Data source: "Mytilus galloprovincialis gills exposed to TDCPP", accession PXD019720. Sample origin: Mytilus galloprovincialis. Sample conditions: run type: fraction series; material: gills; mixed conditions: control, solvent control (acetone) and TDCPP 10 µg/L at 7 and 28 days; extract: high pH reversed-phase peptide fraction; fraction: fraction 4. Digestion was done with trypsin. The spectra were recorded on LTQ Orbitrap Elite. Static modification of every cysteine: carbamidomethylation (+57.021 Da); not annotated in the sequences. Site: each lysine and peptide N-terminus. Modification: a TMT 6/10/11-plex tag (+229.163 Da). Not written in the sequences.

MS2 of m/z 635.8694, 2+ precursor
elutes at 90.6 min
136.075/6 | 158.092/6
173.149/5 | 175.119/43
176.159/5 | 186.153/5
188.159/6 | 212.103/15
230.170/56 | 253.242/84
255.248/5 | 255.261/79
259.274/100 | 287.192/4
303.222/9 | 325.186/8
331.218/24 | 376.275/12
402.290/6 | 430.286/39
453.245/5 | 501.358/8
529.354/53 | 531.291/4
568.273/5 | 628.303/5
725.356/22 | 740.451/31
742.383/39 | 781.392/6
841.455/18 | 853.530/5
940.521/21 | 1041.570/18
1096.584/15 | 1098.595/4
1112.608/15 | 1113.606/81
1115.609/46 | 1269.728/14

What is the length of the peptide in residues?
9 amino acid residues.

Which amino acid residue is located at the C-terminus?
Arginine [R].

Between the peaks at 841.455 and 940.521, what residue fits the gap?
The peaks are 99.066 apart, matching valine (V) with residue mass 99.068.

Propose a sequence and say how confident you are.
TVVPNLQDR
Estimated probability: 99%

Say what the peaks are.
ion	m/z
y_1-NH3	158.092
y_1	175.119
whole tag	230.170
a_1	303.222
internal PNL	325.186
b_1	331.218
a_2	402.290
b_2	430.286
internal PNLQ	453.245
a_3	501.358
b_3	529.354
y_4	531.291
internal PNLQD	568.273
y_5-NH3	628.303
y_6-NH3	725.356
b_5	740.451
y_6	742.383
y_7	841.455
b_6	853.530
y_8	940.521

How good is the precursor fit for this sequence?
Theory gives m/z 635.8695; the error is then -0.1 ppm.

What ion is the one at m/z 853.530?
m/z 853.530 is due to b_6, that is, the first 6 residues (TVVPNL), charge 1+.

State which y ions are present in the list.
y1, y4, y6, y7 and y8.

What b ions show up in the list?
b1, b2, b3, b5 and b6.